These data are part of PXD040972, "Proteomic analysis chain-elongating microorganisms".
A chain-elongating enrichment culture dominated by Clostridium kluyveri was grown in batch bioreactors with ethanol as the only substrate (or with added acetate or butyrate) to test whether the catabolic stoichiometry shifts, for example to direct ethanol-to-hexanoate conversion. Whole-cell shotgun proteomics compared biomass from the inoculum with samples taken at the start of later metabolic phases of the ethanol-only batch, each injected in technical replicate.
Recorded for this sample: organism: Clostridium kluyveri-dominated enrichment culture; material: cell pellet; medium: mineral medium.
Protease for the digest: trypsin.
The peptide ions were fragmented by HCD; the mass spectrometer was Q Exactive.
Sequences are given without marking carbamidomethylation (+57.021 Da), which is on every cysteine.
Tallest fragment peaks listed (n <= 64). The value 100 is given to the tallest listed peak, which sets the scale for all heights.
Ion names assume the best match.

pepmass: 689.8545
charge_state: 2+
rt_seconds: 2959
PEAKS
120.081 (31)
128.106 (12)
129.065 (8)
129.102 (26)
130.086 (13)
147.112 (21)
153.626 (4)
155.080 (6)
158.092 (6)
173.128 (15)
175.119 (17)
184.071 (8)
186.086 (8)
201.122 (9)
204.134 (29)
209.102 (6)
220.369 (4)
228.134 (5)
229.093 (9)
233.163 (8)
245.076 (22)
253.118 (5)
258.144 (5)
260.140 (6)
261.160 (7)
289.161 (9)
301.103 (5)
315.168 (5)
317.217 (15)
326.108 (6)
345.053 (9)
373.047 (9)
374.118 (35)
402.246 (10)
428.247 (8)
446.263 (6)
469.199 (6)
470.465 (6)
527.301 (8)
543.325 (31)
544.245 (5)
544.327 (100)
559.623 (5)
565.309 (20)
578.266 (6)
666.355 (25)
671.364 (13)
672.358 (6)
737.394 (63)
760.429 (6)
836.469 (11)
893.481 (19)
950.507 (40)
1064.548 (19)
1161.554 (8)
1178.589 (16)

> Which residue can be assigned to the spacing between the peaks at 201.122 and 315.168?
The separation is 114.046, consistent with asparagine (N) at residue mass 114.043.

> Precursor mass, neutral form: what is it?
1377.694 Da, where the mass equals 2 times (m/z − 1.00728).

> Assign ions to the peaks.
158.092	y1-NH3
173.128	a2
175.119	y1
201.122	b2
228.134	GVA internal
229.093	NGG internal
289.161	y2
315.168	b3
402.246	y3
469.199	b5-NH3
565.309	y4
666.355	y5
737.394	y6
836.469	y7
893.481	y8
950.507	y9
1064.548	y10
1161.554	y11-NH3
1178.589	y11

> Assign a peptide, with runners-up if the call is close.
VTNNGGVATYLNR
Match confidence: 99%

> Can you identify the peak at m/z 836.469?
The signal at m/z 836.469 is annotated y7: the last 7 residues (VATYLNR), charge 1+.

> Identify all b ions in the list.
b2 and b3.

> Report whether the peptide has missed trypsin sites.
None present.

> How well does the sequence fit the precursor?
We calculate m/z 689.8573, so the error is -4.1 ppm.